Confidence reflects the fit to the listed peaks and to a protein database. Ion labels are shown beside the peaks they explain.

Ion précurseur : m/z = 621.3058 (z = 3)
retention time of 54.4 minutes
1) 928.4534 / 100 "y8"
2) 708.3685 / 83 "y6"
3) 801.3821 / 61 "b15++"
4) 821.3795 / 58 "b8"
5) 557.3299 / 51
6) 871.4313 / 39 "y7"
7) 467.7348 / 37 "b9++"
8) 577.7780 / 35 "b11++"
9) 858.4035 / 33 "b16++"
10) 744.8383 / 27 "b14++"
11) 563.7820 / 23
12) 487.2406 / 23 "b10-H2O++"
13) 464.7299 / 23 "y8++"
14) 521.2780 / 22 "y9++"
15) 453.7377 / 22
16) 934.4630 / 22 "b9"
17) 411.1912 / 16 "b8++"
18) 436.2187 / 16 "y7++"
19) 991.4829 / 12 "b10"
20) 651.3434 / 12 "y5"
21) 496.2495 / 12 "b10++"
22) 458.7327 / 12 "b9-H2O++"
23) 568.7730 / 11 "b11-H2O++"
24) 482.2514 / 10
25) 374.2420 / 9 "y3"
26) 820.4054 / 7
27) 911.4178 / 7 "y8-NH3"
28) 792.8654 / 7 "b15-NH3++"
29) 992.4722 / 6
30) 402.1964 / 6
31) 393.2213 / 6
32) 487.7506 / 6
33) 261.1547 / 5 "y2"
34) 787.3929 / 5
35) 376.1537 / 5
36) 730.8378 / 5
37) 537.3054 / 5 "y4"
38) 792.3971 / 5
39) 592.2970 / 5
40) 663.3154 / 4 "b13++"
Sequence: TPDHAAN[Deamidated]IIGYGNYINK
How sure: strong
Modified residues: deamidation on N7 | Formula: C83H124N22O27 | Theoretical neutral mass: 1860.9006 Da | Precursor error: -2.7 ppm | Matched intensity: 81% | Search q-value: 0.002 | From protein: Serine-repeat antigen protein 6 (SERA6, Q9TY96) | Protein positions: 807-823 | Organism: Plasmodium falciparum | Precursor neutral mass: 1860.896 Da

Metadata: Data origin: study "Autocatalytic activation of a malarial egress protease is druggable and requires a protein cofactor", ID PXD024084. The sample was sourced from Plasmodium falciparum 3D7. The sample: material: schizonts (in human erythrocytes); extract: anti-HA immunoprecipitate, SDS-PAGE gel band; fraction: gel band A. Proteins were proteolysed with trypsin. Mass spectrometer: Orbitrap Fusion Lumos. Fragmentation method: CID.